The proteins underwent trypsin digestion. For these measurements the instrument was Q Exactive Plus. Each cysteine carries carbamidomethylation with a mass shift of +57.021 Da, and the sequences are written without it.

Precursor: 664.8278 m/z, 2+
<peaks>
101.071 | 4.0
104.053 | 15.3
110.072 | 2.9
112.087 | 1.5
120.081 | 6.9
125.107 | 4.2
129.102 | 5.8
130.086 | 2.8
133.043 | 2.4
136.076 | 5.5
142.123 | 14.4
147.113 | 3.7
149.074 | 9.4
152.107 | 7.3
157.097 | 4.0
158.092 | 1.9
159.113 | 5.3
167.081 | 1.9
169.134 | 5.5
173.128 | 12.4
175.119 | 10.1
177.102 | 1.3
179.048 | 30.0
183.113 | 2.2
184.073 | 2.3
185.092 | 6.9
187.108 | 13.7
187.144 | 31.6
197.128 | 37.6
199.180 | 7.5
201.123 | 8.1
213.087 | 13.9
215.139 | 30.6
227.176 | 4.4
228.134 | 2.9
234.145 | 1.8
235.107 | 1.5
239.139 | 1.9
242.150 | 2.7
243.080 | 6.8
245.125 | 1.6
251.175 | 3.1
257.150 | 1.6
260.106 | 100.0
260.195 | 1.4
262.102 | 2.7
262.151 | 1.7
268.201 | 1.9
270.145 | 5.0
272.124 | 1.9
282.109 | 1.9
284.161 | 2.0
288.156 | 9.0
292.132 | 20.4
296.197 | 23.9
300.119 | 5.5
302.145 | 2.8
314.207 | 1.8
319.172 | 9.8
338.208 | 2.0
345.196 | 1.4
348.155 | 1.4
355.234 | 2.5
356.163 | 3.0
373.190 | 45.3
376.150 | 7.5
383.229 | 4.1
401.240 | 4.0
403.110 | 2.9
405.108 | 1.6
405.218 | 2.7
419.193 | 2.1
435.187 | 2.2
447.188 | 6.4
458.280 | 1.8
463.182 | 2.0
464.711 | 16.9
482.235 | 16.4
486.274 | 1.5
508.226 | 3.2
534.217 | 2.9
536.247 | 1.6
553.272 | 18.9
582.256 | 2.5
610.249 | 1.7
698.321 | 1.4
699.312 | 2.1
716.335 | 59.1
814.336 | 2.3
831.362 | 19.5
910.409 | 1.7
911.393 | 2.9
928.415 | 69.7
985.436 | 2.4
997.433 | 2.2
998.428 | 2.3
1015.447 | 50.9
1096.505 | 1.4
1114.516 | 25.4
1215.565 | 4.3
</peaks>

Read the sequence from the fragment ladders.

Precursor m/z 664.8278 at 2+ works out to 1327.641 Da neutral mass.

From a start of water plus a proton (19.018), the y ions read from the C-terminal end:
y1 175.119: +156.101 = R
y2 262.151: +87.032 = S
y3 319.172: +57.021 = G
y4 482.235: +163.063 = Y
y5 553.272: +71.037 = A
y6 716.335: +163.063 = Y
y7 831.362: +115.027 = D
y8 928.415: +97.053 = P
y9 1015.447: +87.032 = S
y10 1114.516: +99.069 = V
y11 1215.565: +101.049 = T
Between the last y ion and the whole peptide (MH+): 113.08 = L/I

From the N-terminus, the b series, with one proton (1.007) as its origin:
b2 215.139: +214.132 = a gap that could be L/I + T
b3 314.207: +99.068 = V
b4 401.240: +87.033 = S

matched_peptide = LTVSPDYAYGSR; calculated_mass = 1327.641 Da. Note that the steps do not separate L from I.

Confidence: near certain
Assigned peaks:
- imm(R-NH3), 112.087
- imm(Y), 136.076
- int(SP-CO), 157.097
- y1-NH3, 158.092
- int(VS-CO), 159.113
- int(SP-H2O), 167.081
- int(TV-CO), 173.128
- y1, 175.119
- int(TV-H2O), 183.113
- int(SP), 185.092
- int(VS), 187.108
- a2, 187.144
- b2-H2O, 197.128
- int(TV), 201.123
- int(PD), 213.087
- b2, 215.139
- int(YA), 235.107
- y2-NH3, 245.125
- y2, 262.151
- int(TVS-H2O), 270.145
- int(SPD-H2O), 282.109
- int(VSP), 284.161
- int(TVS), 288.156
- b3-H2O, 296.197
- int(SPD), 300.119
- y3-NH3, 302.145
- b3, 314.207
- y3, 319.172
- int(PDY), 376.150
- b4-H2O, 383.229
- b4, 401.240
- int(PDYA), 447.188
- int(SPDY), 463.182
- y8²⁺, 464.711
- y4, 482.235
- y9²⁺, 508.226
- y5-NH3, 536.247
- y5, 553.272
- int(PDYAY), 610.249
- y6-H2O, 698.321
- y6-NH3, 699.312
- y6, 716.335
- y7-NH3, 814.336
- y7, 831.362
- y8-H2O, 910.409
- y8-NH3, 911.393
- y8, 928.415
- y9-H2O, 997.433
- y9-NH3, 998.428
- y9, 1015.447
- y10-H2O, 1096.505
- y10, 1114.516
- y11, 1215.565